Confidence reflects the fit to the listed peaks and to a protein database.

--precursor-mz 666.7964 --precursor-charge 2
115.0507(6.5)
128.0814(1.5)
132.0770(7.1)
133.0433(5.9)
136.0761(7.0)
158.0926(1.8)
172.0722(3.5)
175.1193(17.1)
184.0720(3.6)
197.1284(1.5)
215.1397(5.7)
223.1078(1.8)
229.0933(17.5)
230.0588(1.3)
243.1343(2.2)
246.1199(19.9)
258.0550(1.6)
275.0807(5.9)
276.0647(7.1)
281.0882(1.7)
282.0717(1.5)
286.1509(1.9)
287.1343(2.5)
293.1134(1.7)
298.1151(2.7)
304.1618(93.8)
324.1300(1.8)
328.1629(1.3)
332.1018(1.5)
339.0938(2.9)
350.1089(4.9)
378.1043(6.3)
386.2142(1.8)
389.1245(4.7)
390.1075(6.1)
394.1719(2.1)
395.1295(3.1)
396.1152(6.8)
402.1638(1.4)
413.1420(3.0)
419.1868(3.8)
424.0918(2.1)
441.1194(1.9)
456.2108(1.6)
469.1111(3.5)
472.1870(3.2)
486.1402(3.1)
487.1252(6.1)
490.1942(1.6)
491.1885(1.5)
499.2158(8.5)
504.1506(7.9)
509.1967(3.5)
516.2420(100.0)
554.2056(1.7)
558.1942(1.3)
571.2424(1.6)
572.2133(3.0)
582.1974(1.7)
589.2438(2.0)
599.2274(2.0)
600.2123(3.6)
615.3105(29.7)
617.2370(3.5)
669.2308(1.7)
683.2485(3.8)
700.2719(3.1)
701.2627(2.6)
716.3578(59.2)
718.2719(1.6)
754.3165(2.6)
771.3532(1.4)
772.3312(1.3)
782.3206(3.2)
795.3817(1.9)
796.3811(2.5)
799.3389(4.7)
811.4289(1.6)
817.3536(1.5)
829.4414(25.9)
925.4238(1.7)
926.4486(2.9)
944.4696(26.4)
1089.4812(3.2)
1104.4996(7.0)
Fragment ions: y4 at 516.2420, y2 at 304.1618, y6 at 716.3578, y5 at 615.3105, y8 at 944.4696, y7 at 829.4414, b3 at 229.0933, y1 at 175.1193, y4-NH3 at 499.2158, b5 at 504.1506, internal-C[Carbamidomethyl]D at 276.0647, y9 at 1104.4996, b2 at 115.0507, internal-NC[Carbamidomethyl]D at 390.1075, b5-NH3 at 487.1252, imm. C(cam) at 133.0433, internal-NC[Carbamidomethyl] at 275.0807, internal-LT at 215.1397, b8-H2O at 799.3389, b4 at 389.1245, y3 at 419.1868, b6-NH3 at 600.2123, internal-GN at 172.0722, b6 at 617.2370, b5-H2O at 486.1402, b7-H2O at 700.2719, b7-NH3 at 701.2627, y2-NH3 at 287.1343, a6 at 589.2438, b6-H2O at 599.2274, y2-H2O at 286.1509, y1-NH3 at 158.0926, internal-C[Carbamidomethyl]DLT at 490.1942, y7-H2O at 811.4289, b8 at 817.3536, internal-GNC[Carbamidomethyl] at 332.1018, internal-VP at 197.1284, y3-NH3 at 402.1638
Matches:
  GGNC[Carbamidomethyl]DLTVPDER, probability 99%
Molecular formula: C52H85N17O22S
Calculated monoisotopic mass: 1331.5776 Da
Backbone bonds with an ion: 10 of 11
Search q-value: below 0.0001
Protein match: NAD(P) transhydrogenase subunit alpha (Pden_4048, A1B9C0)
Location: 294-305
Protein's organism: Paracoccus denitrificans
Neutral mass: 1331.578 Da

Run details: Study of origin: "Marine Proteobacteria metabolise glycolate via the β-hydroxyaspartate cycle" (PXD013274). Biological source: Paracoccus denitrificans PD1222. Sample conditions: strain: PD1222; material: cells; time: mid-exponential phase; extract: SDS lysate, tryptic peptides (SP3). Cleaved with trypsin. Instrument for these spectra: Q Exactive.